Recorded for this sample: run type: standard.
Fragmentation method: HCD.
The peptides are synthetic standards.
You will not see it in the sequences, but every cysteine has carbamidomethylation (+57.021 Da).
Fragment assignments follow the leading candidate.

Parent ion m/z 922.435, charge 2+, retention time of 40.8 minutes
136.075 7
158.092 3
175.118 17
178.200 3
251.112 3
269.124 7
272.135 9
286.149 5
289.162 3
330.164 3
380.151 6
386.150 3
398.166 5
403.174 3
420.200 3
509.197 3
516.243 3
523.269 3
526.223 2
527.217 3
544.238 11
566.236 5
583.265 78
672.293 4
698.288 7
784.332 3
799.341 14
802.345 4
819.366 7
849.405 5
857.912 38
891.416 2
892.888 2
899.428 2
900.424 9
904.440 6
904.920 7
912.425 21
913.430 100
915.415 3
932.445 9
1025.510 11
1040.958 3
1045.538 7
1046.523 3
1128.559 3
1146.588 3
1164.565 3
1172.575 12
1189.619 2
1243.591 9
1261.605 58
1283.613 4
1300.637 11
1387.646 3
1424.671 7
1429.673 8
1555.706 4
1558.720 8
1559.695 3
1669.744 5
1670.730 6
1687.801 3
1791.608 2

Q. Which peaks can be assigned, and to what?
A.
136.075,imm. Y
158.092,y1-NH3+
175.118,y1+
269.124,b2-NH3+
272.135,y2-NH3+
286.149,b2+
289.162,y2+
330.164,LTD internal
398.166,b3-NH3+
403.174,y3-NH3+
420.200,y3+
516.243,a4+
523.269,b8++
526.223,b4-H2O+
527.217,b4-NH3+
544.238,b4+
566.236,y4-NH3+
583.265,y4+
672.293,b5+
698.288,y5+
799.341,y6+
802.345,b6-NH3+
819.366,b6+
849.405,y13-NH3++
857.912,y13++
912.425,y7+
913.430,prec-H2O++
915.415,b7-NH3+
932.445,b7+
1025.510,y8+
1045.538,b8+
1128.559,b9-H2O+
1146.588,b9+
1172.575,y9+
1243.591,b10-H2O+
1261.605,b10+
1283.613,y10-NH3+
1300.637,y10+
1424.671,b11+
1429.673,y11+
1555.706,b12+
1558.720,y12+
1669.744,b13+

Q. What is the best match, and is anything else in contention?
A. EREEQFILTDYMNR
Confidence in the match: almost certain, 99%
Runners-up: nothing close

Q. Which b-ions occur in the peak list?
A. b2, b4, b5, b6, b7, b8, b9, b10, b11, b12 and b13.